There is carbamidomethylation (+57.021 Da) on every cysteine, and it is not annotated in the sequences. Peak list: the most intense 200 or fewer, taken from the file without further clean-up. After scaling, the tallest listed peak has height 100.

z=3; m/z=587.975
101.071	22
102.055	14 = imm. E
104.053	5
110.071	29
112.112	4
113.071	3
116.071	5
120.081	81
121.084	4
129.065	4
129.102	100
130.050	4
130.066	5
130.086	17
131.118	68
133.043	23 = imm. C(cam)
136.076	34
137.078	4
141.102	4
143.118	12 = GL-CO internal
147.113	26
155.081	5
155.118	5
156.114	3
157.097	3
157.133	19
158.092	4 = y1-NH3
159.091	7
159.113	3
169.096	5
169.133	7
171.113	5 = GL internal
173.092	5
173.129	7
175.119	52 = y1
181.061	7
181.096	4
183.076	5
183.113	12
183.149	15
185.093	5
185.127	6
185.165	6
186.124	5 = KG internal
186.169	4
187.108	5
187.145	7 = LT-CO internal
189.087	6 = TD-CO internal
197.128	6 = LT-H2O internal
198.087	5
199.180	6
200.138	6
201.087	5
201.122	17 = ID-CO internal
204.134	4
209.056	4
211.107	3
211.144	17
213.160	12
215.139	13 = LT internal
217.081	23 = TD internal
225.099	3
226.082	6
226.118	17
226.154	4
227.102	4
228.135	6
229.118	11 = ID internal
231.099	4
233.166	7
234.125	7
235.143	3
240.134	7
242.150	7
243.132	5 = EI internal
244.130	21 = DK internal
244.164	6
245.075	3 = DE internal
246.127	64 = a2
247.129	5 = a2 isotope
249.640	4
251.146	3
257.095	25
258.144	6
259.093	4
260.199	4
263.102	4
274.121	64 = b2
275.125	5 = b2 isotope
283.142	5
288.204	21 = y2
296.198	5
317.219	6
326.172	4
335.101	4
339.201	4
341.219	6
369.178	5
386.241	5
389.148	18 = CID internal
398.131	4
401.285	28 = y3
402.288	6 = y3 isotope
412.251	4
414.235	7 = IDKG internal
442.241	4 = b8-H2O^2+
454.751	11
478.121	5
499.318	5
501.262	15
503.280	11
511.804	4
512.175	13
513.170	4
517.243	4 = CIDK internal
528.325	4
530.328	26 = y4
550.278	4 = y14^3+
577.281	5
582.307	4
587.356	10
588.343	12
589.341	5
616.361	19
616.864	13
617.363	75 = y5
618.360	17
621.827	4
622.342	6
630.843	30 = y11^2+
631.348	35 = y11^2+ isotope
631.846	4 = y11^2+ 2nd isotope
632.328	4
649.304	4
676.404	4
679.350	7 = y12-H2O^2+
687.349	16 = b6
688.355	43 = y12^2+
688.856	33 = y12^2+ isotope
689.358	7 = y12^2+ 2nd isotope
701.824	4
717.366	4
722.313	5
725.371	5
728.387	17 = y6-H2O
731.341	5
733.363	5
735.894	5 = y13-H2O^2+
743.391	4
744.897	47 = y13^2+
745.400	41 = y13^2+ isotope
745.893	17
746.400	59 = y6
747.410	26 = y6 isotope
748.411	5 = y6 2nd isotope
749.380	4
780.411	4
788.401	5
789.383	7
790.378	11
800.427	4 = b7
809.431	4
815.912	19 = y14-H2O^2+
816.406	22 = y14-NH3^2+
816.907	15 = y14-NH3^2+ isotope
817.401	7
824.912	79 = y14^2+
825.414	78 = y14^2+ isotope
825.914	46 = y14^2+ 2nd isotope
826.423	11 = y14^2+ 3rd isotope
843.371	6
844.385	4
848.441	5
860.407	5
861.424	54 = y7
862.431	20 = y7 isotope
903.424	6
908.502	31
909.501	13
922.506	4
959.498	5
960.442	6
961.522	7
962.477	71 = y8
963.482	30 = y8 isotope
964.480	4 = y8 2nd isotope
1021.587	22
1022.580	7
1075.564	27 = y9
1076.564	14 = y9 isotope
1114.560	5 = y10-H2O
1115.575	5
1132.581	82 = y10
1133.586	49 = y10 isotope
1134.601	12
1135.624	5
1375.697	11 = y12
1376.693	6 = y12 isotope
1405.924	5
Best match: ICIDKGLTDESEILR
P(correct): 0.99
Elemental formula: C74H128N20O27S
Theoretical neutral mass: 1760.8979 Da
Explained intensity: 56%
Cleavages seen: 14 of 14
From protein: Protein HID1 (HID1, Q8IV36)
Residues: 711-725
Species: Homo sapiens
Stretches of unproven order: none

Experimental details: Organism(s): Homo sapiens. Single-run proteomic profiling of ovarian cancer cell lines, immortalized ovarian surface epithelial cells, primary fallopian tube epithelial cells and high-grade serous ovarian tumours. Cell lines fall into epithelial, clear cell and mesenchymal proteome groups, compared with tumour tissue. Sample conditions: material: cell line; strain: OVCA433. Proteins were subjected to digestion with trypsin. The fragments were produced by HCD.